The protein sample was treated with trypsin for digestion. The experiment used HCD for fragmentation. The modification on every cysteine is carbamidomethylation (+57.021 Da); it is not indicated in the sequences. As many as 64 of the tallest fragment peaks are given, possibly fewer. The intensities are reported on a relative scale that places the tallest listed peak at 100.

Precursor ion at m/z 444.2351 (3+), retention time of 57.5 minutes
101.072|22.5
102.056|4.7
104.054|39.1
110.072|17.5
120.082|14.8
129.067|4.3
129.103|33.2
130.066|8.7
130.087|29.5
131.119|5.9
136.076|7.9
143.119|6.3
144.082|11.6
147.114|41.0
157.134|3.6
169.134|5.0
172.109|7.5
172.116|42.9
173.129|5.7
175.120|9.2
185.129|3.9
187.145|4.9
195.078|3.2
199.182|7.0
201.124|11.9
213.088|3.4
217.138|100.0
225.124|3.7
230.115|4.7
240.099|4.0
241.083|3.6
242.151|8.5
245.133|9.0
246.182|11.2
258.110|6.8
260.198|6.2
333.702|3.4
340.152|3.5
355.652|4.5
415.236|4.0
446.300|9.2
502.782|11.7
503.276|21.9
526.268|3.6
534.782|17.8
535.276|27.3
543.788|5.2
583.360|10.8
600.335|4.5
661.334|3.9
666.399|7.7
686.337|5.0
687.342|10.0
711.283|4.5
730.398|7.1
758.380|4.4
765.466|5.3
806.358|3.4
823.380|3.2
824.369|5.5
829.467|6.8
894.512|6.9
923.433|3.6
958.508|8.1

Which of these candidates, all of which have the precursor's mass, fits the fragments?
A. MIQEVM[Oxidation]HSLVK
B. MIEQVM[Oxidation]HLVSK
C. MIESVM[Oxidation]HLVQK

MIQEVM[Oxidation]HSLVK, option A.

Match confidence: 99%
Labelled peaks: immonium Q (101.07), immonium E (102.06), immonium M (104.05), immonium H (110.07), y1-H2O (129.10), y1-NH3 (130.09), y1 (147.11), internal SL-CO (173.13), internal SL (201.12), a2 (217.14), internal QE-CO (230.12), internal QE-H2O (240.10), internal IQ (242.15), b2 (245.13), y2 (246.18), internal QE (258.11), y7²⁺ (415.24), y4 (446.30), y9-H2O²⁺ (534.78), y9-NH3²⁺ (535.28), y9²⁺ (543.79), y5 (583.36), y10²⁺ (600.34), y6-CH4SO (666.40), y6 (730.40), y7-CH4SO (765.47), y7 (829.47), y8-CH4SO (894.51), y8 (958.51)